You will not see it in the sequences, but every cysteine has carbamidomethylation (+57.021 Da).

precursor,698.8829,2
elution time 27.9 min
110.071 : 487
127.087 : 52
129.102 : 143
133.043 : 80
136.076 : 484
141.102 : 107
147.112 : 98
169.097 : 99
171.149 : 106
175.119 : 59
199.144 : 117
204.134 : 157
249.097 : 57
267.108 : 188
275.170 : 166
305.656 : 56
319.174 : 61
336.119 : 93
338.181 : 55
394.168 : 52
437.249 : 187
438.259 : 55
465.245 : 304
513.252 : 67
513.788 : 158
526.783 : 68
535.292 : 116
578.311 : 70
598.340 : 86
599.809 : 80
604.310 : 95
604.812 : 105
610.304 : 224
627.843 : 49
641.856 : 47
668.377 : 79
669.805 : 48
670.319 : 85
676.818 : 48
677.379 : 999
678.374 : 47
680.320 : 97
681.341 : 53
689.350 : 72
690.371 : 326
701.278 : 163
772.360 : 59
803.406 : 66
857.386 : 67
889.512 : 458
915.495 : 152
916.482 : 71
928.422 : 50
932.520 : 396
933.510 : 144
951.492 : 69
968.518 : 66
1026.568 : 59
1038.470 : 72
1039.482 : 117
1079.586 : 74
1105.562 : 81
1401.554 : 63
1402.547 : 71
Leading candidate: VVEHPEFLK(+43.01)AGK, 90%
Modified residues: carbamylation on K9
Chemical formula: C64H101N17O18
Theoretical neutral mass: 1395.7510 Da
Precursor error: +0.1 ppm
Cleavages seen: 7 of 11
Residues the ladder does not order: P5-L8
Explained peaks:
147.112: y1
204.134: y2
275.170: y3
932.520: y8
535.292: y9 2+
599.809: y10 2+
199.144: b2
465.245: b4
951.492: b8
129.102: y1-H2O
915.495: y8-NH3
526.783: y9-NH3 2+
1105.562: b9-NH3
171.149: a2
437.249: a4
690.371: prec-NH3 2+
110.071: immonium H

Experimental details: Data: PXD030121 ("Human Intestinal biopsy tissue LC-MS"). Species of origin: Homo sapiens. Experimental condition: material: colon biopsy tissue; clinical group: severe ulcerative colitis; treatment: none (no infliximab history). The enzyme used for digestion was trypsin. MS instrument: Orbitrap Exploris 480 | fragmentation: HCD.